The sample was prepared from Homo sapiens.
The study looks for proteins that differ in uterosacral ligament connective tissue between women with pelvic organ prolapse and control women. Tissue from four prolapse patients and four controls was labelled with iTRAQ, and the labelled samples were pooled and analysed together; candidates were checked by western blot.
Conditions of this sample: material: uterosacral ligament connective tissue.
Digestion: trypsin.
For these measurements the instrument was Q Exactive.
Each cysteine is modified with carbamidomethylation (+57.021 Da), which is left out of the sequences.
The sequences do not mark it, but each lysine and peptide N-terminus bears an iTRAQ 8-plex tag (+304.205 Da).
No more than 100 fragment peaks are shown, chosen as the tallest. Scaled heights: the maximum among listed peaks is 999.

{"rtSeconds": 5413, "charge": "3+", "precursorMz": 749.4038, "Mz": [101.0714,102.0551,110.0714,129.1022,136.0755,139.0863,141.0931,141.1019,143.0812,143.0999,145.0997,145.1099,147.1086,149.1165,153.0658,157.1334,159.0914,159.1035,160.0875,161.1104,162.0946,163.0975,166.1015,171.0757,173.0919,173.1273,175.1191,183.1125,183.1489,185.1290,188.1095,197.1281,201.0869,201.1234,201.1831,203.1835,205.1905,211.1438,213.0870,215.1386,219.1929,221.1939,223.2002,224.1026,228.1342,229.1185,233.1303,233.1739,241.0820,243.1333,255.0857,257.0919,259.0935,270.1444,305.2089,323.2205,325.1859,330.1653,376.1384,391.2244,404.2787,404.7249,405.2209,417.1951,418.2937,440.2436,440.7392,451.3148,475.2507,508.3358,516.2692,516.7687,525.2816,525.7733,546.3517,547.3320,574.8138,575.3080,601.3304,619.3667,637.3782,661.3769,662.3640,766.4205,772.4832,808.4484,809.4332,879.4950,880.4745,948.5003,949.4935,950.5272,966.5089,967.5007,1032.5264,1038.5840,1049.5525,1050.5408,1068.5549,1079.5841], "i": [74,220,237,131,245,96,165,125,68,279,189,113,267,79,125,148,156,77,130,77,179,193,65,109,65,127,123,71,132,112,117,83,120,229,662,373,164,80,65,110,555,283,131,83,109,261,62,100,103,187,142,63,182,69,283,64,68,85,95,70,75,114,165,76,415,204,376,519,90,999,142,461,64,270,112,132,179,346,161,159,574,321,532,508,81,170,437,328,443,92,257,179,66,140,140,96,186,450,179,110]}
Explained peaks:
- y1 +K, 451.3148
- y2 +G, 508.3358
- y3 +E, 637.3782
- y4 +E, 766.4205
- y5 +L, 879.4950
- y6 +A, 950.5272
- y7 +E, 1079.5841
- b1 +L, 418.2937
- b2 +Q(deam), 547.3320
- b3 +D, 662.3640
- b4 +F, 809.4332
- b5 +A, 880.4745
- b6 +S, 967.5007
- b7 +T, 1068.5549
- y3-H2O, 619.3667
- b6-H2O, 949.4935
- b7-H2O, 1050.5408
- int TVE, 330.1653
- int STVE, 417.1951
- Imm-E, 102.0551
- cleaved tag, 305.2089
Proposed sequence: LQ(deam)DFASTVEALEEGK
Estimated confidence: 0.95
Competing matches: none
PTMs: deamidation on Q2 | Chemical formula: C85[13C]14H160N22[15N]2O34 | Precursor mass error: -1.9 ppm | Bond coverage: 14 of 14 | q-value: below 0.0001 | Protein match: Myosin-11 (MYH11, P35749) | Organism: Homo sapiens | Residues whose order the peaks leave open: none